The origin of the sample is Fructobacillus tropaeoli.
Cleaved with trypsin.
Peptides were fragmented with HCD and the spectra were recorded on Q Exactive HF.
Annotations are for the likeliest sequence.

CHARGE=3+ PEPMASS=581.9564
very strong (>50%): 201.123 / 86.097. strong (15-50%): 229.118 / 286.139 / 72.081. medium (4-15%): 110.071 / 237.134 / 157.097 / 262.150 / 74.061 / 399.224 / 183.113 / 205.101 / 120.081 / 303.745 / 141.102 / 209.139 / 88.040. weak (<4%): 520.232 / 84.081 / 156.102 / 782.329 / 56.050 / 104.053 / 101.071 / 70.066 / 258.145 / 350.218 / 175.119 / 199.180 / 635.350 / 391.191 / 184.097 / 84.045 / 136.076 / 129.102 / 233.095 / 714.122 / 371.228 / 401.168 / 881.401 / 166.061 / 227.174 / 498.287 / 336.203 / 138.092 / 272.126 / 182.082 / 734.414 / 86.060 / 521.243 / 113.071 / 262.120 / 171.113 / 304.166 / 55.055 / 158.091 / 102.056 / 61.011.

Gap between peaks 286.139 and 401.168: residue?
The two peaks differ by 115.029; this matches aspartate (D), residue mass 115.027.

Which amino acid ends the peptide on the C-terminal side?
Arginine (R).

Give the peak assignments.
201.12: a2; 86.10: L/I immonium; 229.12: b2; 286.14: b3; 72.08: V immonium; 110.07: H immonium; 237.13: internal-VH; 262.15: y2; 399.22: internal-LGDI; 120.08: F immonium; 209.14: internal-VH-CO; 88.04: a1; 520.23: y4; 782.33: y6; 258.15: a3; 350.22: internal-IVH; 175.12: y1; 199.18: internal-II-CO; 391.19: y3; 84.05: E-H2O immonium; 401.17: b4; 881.40: y7; 227.17: internal-II; 336.20: internal-VHV; 171.11: internal-LG; 158.09: y1-NH3; 102.06: E immonium

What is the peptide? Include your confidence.
DLGDIIVHVFDEESR (confidence 99%)

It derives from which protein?
Ribosomal silencing factor RsfS (rsfS, A0A3F3HBU2), residues 84 to 98.

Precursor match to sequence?
Since the calculated m/z is 581.9565, the error works out to -0.1 ppm.

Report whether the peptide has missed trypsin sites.
The peptide contains none.

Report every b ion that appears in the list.
b2, b3 and b4.